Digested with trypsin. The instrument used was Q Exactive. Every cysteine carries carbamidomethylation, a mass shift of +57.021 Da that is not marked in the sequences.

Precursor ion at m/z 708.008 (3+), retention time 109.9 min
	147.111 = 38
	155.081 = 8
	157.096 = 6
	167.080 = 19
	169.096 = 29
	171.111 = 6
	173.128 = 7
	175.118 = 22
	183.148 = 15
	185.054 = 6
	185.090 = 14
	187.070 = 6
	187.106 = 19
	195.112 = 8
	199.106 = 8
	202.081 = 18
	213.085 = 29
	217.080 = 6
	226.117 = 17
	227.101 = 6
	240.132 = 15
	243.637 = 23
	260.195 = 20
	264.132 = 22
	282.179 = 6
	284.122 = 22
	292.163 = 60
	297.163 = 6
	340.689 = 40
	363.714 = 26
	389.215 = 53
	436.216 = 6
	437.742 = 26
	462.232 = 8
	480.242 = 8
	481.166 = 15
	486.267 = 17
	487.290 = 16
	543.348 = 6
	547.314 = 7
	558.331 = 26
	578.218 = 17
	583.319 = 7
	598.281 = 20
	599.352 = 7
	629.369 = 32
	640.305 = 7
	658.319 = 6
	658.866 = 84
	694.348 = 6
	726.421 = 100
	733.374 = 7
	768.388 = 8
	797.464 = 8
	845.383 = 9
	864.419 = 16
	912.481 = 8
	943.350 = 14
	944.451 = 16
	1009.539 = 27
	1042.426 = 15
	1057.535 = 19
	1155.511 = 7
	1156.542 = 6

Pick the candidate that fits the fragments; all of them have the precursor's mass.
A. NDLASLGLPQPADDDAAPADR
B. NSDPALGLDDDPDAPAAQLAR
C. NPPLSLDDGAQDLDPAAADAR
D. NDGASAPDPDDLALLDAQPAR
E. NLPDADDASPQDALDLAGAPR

Option B, NSDPALGLDDDPDAPAAQLAR.

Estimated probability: 0.99
Peaks accounted for:
- y(1), 175.118
- y(4), 487.290
- y(5), 558.331
- y(6), 629.369
- y(7), 726.421
- y(7)++, 363.714
- y(8), 797.464
- y(9), 912.481
- y(10), 1009.539
- b(2), 202.081
- b(6), 598.281
- b(8), 768.388
- b(2)-NH3, 185.054
- internal APA, 240.132
- internal PAL, 282.179
- internal DPA, 284.122